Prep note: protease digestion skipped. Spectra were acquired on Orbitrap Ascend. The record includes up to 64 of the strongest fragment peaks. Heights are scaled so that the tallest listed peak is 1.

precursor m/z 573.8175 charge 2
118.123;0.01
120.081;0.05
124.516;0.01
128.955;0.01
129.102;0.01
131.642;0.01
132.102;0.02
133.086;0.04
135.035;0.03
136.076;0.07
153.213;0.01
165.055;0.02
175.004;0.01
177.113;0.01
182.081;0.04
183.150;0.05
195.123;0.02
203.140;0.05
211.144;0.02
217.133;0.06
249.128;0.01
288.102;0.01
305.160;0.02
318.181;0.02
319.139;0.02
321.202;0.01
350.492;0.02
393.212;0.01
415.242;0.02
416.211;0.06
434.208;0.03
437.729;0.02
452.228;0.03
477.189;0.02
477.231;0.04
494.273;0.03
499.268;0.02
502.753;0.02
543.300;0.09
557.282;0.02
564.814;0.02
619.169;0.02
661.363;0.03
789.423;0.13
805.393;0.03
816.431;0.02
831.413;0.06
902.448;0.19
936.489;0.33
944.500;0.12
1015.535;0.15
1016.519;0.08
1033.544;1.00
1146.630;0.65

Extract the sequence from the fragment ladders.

Precursor neutral mass is 1145.620 Da (m/z 573.8175, charge state 2+).

y series, read from the C-terminus, starting from water plus a proton (19.018):
y1 132.102: +113.084 = L/I
y2 203.140: +71.038 = A
y(n) 661.363: +458.223 = a gap that this step does not resolve
y(n) 789.423: +128.060 = Q
y(n) 936.489: +147.066 = F
y(n) 1033.544: +97.055 = P
From the final y ion to the full peptide (MH+): 113.08 = L/I

The b series goes from the N-terminus, and its starting value is a proton (1.007):
b2 211.144: +210.137 = a gap (could be L/I + P, in either order)
b(n) 816.431: +605.287 = a gap that this step does not resolve
b(n) 944.500: +128.069 = Q
b(n) 1015.535: +71.035 = A
What remains between the final b ion and the whole peptide (MH+, less water)? 113.08 = L/I

Across the two ladders, b 816.431 to the complement of y 661.363: 330.16 = a gap that this step does not resolve

These steps get as far as LPFQ(330.16 Da)QAL, leaving the gaps open. L is written for L/I.

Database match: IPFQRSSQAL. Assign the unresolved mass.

RSS accounts for the 330.16 gap (calc. 330.165).
Total: 1145.619 Da calculated, 1145.620 Da from the precursor.

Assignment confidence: 99%
Assigned peaks: 132.102 [y1 +L]; 203.140 [y2 +A]; 661.363 [y6]; 789.423 [y7 +Q]; 936.489 [y8 +F]; 1033.544 [y9 +P]; 211.144 [b2 +IP]; 816.431 [b7]; 944.500 [b8 +Q]; 1015.535 [b9 +A]; 1016.519 [y9-NH3]; 499.268 [b9-H2O^2]; 183.150 [a2]; 564.814 [parent-H2O^2]; 1146.630 [parent]; 120.081 [immonium F]